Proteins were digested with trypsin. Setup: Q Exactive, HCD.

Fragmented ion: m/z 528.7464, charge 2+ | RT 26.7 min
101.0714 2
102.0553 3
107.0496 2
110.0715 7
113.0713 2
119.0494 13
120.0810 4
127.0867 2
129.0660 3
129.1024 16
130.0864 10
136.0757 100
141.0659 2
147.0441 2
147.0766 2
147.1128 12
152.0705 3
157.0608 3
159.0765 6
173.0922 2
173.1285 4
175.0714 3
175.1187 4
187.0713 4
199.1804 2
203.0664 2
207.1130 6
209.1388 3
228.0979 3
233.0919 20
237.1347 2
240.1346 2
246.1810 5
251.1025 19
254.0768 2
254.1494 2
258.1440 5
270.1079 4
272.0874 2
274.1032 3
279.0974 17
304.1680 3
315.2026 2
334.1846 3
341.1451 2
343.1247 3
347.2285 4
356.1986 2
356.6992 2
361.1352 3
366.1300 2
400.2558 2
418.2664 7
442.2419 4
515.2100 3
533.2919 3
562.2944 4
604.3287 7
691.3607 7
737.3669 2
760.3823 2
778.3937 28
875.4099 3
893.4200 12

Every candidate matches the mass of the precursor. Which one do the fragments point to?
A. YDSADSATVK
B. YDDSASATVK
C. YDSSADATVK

YDSSADATVK, listed as C. b and y ions matched: 9 for A, 7 for B and 11 for C.

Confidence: very strong, 99%
Peak labels:
* 136.0757 = immonium Y
* 778.3937 = y8
* 251.1025 = a2
* 279.0974 = b2
* 129.1024 = y1-H2O
* 893.4200 = y9
* 147.1128 = y1
* 130.0864 = y1-NH3
* 691.3607 = y7
* 604.3287 = y6
* 418.2664 = y4
* 159.0765 = internal-SA
* 246.1810 = y2
* 258.1440 = y5-H2O++
* 347.2285 = y3
* 187.0713 = internal-AD
* 274.1032 = internal-SAD
* 533.2919 = y5
* 175.0714 = internal-SS
* 157.0608 = internal-SS-H2O
* 875.4099 = y9-H2O
* 361.1352 = internal-DSSA
* 203.0664 = internal-DS
* 760.3823 = y8-H2O
* 366.1300 = b3
* 141.0659 = internal-SA-H2O
* 400.2558 = y4-H2O
* 173.0922 = internal-AT
* 147.0766 = internal-SS-CO